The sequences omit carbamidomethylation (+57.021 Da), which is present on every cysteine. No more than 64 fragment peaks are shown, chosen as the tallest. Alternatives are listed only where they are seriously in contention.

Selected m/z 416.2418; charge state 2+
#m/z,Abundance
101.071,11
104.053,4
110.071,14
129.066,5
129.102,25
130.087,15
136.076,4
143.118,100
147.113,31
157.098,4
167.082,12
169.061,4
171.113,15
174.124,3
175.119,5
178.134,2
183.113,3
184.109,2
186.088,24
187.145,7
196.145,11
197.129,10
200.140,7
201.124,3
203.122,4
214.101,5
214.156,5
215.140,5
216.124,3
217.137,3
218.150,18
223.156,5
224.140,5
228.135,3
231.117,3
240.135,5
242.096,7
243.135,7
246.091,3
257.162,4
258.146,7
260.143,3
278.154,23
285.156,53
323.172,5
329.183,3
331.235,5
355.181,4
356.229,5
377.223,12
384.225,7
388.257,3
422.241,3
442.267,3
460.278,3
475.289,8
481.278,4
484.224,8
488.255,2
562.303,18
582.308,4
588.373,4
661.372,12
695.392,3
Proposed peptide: GIVGQVMK (confidence 0.99)
Formula: C36H66N10O10S; Precursor error: +0.8 ppm; Intensity explained: 55%; Source protein: Aspartyl/glutamyl-tRNA(Asn/Gln) amidotransferase subunit B (gatB, Q8R680); Protein positions: 454-461; Protein's organism: Fusobacterium nucleatum; Precursor neutral mass: 830.469 Da
Fragment ions: y1 +K 147.11 | y2 +M 278.15 | y3 +V 377.22 | y5 +GQ 562.30 | y6 +V 661.37 | b2 +GI 171.11 | y1-18 129.10 | y1-17 130.09 | y2-18 260.14 | y4-17 488.26 | a2 143.12 | internal VGQ 285.16 | internal VGQV 384.23 | Q immonium 101.07 | M immonium 104.05

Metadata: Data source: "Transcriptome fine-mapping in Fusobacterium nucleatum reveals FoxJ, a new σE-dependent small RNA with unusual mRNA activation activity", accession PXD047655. The sample material stems from Fusobacterium nucleatum subsp. nucleatum ATCC 23726. Experimental condition: strain: ATCC 23726; material: cells; genome: NZ_CP028109.1. Digest: trypsin. Acquisition details: instrument Orbitrap Fusion, fragmentation HCD.